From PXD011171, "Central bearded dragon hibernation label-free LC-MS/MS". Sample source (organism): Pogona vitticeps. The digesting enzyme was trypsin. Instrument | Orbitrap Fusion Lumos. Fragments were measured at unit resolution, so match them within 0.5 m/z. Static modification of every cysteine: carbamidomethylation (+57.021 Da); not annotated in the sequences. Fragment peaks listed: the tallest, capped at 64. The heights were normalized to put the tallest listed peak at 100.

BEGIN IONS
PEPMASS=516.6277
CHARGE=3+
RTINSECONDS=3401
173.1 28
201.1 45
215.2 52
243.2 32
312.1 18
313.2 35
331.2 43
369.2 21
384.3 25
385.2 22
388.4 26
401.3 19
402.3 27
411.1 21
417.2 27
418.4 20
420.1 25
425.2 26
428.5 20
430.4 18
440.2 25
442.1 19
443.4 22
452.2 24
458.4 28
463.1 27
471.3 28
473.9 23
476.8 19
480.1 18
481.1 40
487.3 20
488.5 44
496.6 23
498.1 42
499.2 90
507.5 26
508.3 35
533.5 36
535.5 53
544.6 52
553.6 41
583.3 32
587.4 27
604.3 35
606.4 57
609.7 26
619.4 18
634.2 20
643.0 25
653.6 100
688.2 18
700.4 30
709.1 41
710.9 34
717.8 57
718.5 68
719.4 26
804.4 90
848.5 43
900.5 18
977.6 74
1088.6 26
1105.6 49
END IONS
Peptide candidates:
  IESLQEEIAFLKK: 99%
Mods: none; Theoretical neutral mass: 1546.8607 Da; Backbone bonds with an ion: 9 of 12; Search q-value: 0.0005; Taxon: Pogona vitticeps
Peak identities: a2 (215.2) | b2 (243.2) | b3-H2O (312.1) | y9 3+ (369.2) | y3 (388.4) | b4-H2O or y7 2+ (425.2) | b4 (443.4) | b9 2+ (507.5) | y4 (535.5) | y9 2+ (553.6) | y5 (606.4) | y10 2+ (609.7) | y11 2+ (653.6) | b6 (700.4) | y12 2+ (717.8) | y7 (848.5) | y8 (977.6) | y9-NH3 (1088.6) | y9 (1105.6)